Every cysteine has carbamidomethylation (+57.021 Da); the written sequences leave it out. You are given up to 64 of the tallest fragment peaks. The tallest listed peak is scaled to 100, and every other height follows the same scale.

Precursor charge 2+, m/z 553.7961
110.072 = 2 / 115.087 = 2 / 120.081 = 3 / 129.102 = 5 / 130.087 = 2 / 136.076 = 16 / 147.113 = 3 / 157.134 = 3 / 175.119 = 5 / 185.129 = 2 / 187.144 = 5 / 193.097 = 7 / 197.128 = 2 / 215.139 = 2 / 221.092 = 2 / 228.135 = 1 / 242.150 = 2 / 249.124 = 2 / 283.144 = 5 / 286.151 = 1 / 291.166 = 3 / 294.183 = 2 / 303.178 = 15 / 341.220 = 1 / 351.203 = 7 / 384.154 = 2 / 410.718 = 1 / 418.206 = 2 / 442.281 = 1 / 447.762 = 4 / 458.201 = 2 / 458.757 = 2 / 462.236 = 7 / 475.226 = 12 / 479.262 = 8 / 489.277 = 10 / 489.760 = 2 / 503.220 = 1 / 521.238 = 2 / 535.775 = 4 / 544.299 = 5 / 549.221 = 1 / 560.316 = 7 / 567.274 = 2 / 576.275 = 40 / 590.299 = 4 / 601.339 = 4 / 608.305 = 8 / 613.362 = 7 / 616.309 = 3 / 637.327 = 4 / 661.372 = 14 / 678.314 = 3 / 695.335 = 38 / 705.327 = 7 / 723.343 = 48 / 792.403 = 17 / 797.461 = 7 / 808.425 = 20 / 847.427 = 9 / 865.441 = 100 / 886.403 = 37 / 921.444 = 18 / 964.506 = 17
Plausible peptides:
#1 AAVGLSEQGFK	0.99
Theoretical neutral mass: 1105.5768 Da
Precursor error: +0.8 ppm
Share of listed intensity explained: 42%
Bond coverage: 9 of 10
Protein: Succinate dehydrogenase [ubiquinone] flavoprotein subunit, mitochondrial (PPAR00522_LOCUS1263, A0A7S0UQ10)
Residues: 50-60
Residues the ladder does not order: none
Fragment annotation:
a_2 115.087
Imm-F 120.081
y_1-H2O 129.102
y_1-NH3 130.087
y_1 147.113
AVG internal 228.135
b_3 242.150
y_2 294.183
AVGL internal 341.220
y_3 351.203
y_4-NH3 462.236
y_4 479.262
y_5-H2O 590.299
y_5 608.305
y_6-NH3 678.314
y_6 695.335
y_7 808.425
y_8-H2O 847.427
y_8 865.441
y_9 964.506
Probably mixed in: GYYFTGDGAR (2+), giving y_1 175.119, b_2 221.092, y_3 303.178, b_3 384.154, y_4 418.206, y_5 475.226, y_6 576.275, y_7 723.343, y_8 886.403

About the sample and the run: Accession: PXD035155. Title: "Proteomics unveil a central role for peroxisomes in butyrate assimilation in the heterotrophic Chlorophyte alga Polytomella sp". Organism: Polytomella sp. SAG 198.80. The digest was prepared with trypsin. Acquisition instrument: Q Exactive HF.